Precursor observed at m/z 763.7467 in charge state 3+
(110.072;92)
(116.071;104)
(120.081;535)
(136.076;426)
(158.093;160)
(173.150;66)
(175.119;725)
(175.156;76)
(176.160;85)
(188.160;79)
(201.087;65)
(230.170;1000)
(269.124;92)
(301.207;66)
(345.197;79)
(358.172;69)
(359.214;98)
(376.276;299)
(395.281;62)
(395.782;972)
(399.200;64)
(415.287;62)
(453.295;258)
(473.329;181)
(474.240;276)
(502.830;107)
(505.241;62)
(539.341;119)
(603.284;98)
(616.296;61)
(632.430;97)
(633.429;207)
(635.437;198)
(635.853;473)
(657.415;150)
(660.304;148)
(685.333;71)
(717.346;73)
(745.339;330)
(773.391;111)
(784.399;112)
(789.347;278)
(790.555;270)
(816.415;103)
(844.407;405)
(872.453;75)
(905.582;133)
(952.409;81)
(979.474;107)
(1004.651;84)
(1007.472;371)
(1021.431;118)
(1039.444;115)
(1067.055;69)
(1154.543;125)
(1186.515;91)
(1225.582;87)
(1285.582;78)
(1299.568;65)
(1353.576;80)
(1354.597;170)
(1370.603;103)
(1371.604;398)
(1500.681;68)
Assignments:
376.28 → y(1) +K(tmt)
790.56 → y(3) +GK(tmt)
395.78 → y(3) 2+
905.58 → y(4) +D
453.30 → y(4) 2+
1004.65 → y(5) +V
502.83 → y(5) 2+
359.21 → b(1) +(tmt)-E
474.24 → b(2) +D
603.28 → b(3) +Q(deam)
660.30 → b(4) +G
789.35 → b(5) +E
952.41 → b(6) +Y
1039.44 → b(7) +S
1186.52 → b(8) +F
1285.58 → b(9) +V
1021.43 → b(7)-H2O
120.08 → immonium F
136.08 → immonium Y
230.17 → intact tag
Proposed sequence: (tmt)-EDQ(deam)GEYSFVVDGK(tmt)K(tmt)
Estimated confidence: 99%
Modified residues: a TMT 6/10/11-plex tag on the N-terminus, deamidation on Q3, a TMT 6/10/11-plex tag on K13 and a TMT 6/10/11-plex tag on K14; Error: +1.7 ppm; Bond coverage: 12 of 13; Source protein: Titin (Ttn, A2ASS6); Neutral mass: 2288.218 Da

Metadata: Sample origin: Mus musculus. The sample: strain: C57BL/6 background; material: tibialis anterior muscle; health: mixed: healthy and Duchenne muscular dystrophy models; multiplexed genotypes: wild type, mdx, mdx52 (3 mice each); fraction: IEF fraction 21. Protein cleavage by trypsin. Spectra were acquired by HCD fragmentation; the instrument was Q Exactive.